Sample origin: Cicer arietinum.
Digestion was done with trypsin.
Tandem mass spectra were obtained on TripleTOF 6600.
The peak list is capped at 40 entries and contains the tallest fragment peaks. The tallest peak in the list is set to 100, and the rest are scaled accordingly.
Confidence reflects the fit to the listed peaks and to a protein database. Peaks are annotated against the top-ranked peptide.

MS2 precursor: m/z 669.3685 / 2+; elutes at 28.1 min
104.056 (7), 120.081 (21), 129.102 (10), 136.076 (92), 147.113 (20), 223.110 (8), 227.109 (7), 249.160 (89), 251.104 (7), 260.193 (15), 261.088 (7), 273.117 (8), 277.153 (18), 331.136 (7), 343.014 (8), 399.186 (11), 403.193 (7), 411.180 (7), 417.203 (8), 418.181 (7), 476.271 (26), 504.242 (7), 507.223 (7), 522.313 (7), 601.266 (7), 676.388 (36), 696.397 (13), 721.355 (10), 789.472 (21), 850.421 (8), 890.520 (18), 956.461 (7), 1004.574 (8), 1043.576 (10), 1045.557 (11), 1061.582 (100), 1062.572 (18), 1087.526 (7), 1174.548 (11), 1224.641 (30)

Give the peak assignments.
147.113 = y(1); 260.193 = y(2); 476.271 = y(4); 676.388 = y(6); 789.472 = y(7); 890.520 = y(8); 1004.574 = y(9); 1061.582 = y(10); 1224.641 = y(11); 277.153 = b(2); 129.102 = y(1)-H2O; 1043.576 = y(10)-H2O; 249.160 = a(2); 136.076 = imm Y

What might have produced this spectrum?
IYGNTLSISEIK
Estimated probability: 99%
Alternative assignments: none

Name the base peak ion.
The ion observed at m/z 1061.582 is y(10). It represents the last 10 residues (GNTLSISEIK), charge 1+.

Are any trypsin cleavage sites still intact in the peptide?
No, none.

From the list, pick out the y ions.
y1, y2, y4, y6, y7, y8, y9, y10 and y11.